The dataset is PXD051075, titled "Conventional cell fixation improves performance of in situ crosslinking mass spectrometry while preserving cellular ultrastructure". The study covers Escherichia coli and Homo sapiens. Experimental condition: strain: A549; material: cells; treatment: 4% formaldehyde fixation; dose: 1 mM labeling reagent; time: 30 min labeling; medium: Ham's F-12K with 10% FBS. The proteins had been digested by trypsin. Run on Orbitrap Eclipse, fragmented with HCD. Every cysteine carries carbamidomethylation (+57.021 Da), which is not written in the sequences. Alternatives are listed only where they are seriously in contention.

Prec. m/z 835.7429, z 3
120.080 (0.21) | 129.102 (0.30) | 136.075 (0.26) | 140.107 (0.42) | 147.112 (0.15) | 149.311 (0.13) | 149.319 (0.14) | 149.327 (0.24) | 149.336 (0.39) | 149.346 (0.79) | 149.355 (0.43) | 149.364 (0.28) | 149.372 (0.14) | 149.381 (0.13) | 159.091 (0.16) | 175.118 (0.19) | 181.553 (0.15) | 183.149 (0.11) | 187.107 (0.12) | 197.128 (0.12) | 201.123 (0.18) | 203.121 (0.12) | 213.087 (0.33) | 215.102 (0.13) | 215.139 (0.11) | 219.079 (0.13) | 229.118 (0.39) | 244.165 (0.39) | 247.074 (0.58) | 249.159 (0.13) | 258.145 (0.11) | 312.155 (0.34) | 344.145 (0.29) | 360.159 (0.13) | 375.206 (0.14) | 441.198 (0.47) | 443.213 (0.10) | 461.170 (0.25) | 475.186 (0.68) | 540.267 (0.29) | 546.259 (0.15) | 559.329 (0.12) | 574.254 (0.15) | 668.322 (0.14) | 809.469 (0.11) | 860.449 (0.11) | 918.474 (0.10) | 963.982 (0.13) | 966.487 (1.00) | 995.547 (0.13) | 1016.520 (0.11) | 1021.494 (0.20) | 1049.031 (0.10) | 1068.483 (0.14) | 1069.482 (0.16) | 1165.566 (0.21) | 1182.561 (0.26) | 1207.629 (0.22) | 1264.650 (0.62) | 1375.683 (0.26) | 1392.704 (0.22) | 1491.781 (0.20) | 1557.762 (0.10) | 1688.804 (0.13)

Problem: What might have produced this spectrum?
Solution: MDIDVPDVEVQGPDWHLK[Propionyl]MPK
Estimated probability: 90%

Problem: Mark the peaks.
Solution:
ion	m/z
y16++	966.487
b4	475.186
y10	1264.650
b2	247.074
int PDVE	441.198
y2	244.165
int DVP	312.155
y1-H2O	129.102
int PDVEV	540.267
int DID	344.145
y11-NH3	1375.683
y9	1207.629
y11	1392.704
y12	1491.781
imm(W)	159.091
b5	574.254
a5	546.259
y1	147.112
int PDVEVQ	668.322
y3	375.206
a2	219.079
y7	995.547
b3	360.159
y4	559.329
y14++	860.449
y6	809.469
int DIDV	443.213

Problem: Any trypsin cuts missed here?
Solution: It has none.

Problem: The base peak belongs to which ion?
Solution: The identity of the m/z 966.487 peak is y16++: the last 16 residues (PDVEVQGPDWHLKMPK), charge 2+.

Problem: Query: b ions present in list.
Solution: b2, b3, b4 and b5.